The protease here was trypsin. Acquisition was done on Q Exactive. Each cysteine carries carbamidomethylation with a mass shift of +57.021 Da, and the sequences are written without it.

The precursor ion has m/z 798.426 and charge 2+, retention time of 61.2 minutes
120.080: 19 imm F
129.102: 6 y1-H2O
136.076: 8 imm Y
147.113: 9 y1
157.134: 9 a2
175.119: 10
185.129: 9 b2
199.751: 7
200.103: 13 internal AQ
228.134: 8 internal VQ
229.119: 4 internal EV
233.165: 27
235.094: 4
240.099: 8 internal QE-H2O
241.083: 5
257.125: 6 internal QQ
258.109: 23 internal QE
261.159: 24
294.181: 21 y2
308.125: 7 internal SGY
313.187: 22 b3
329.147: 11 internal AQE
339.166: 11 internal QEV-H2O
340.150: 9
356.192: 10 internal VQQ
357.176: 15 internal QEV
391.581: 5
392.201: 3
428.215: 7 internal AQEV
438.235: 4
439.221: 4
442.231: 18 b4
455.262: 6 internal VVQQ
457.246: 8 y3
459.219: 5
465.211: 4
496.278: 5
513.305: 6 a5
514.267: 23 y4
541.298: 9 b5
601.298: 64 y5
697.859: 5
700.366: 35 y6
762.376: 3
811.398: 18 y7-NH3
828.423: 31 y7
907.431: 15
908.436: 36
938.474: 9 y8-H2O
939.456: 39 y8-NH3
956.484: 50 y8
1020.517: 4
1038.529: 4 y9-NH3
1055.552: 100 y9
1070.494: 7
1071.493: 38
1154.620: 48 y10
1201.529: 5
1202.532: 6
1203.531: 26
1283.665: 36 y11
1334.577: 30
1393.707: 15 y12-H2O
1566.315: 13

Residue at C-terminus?
K, that is, lysine.

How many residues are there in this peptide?
14 residues.

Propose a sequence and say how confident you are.
LAQEVVQQVSGYFK (0.99)
Likely co-fragmented peptide: FIMMYGSTAMGIDR (2+, m/z 796.87): y1 175.119, b2 261.159, b3 392.201, y9 907.431, y10 1070.494, y11 1201.529